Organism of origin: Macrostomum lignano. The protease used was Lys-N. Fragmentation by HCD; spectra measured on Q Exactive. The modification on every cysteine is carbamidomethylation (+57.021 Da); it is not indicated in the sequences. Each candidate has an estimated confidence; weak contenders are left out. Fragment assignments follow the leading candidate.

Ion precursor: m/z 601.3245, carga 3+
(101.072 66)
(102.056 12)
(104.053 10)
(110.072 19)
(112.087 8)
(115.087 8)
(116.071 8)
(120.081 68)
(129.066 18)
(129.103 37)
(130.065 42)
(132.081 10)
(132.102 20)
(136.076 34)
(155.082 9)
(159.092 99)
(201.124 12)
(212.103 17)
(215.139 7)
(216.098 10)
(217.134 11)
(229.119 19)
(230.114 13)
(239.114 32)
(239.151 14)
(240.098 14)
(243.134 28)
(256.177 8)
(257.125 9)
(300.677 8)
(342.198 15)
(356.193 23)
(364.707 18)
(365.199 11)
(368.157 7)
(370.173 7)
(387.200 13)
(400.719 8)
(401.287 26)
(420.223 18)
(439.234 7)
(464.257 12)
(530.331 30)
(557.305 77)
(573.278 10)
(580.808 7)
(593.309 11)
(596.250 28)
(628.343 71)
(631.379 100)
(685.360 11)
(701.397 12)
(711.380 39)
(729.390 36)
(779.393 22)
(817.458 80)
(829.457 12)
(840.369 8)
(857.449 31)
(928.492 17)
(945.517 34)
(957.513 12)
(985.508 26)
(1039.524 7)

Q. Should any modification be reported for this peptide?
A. No.

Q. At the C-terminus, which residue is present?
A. Leucine or isoleucine, symbol L/I.

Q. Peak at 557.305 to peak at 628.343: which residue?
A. The peaks are 71.038 apart, matching alanine (A) with residue mass 71.037.

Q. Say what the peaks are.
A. 101.07 [Q immonium]; 102.06 [E immonium]; 112.09 [R-NH3 immonium]; 132.10 [y1]; 159.09 [W immonium]; 212.10 [int(TQ-H2O)]; 230.11 [int(TQ)]; 239.15 [b2-NH3]; 256.18 [b2]; 257.13 [int(QQ)]; 356.19 [b7-H2O++]; 365.20 [b7++]; 387.20 [int(TER)]; 400.72 [y6-NH3++]; 401.29 [y3]; 420.22 [b8-H2O++]; 464.26 [y7-H2O++]; 530.33 [y4]; 557.31 [b5]; 573.28 [int(WTER)]; 628.34 [b6]; 631.38 [y5]; 701.40 [a7]; 711.38 [b7-H2O]; 729.39 [b7]; 779.39 [b13++]; 817.46 [y6]; 829.46 [a8]; 857.45 [b8]; 928.49 [y7-NH3]; 945.52 [y7]; 957.51 [a9]; 985.51 [b9]

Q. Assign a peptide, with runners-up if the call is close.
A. VRVSDATQQWTERIL
Confidence: 99%

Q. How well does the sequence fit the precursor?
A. Referenced to the computed m/z of 601.3234, the error is +1.9 ppm.

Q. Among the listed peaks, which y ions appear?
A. y1, y3, y4, y5, y6 and y7.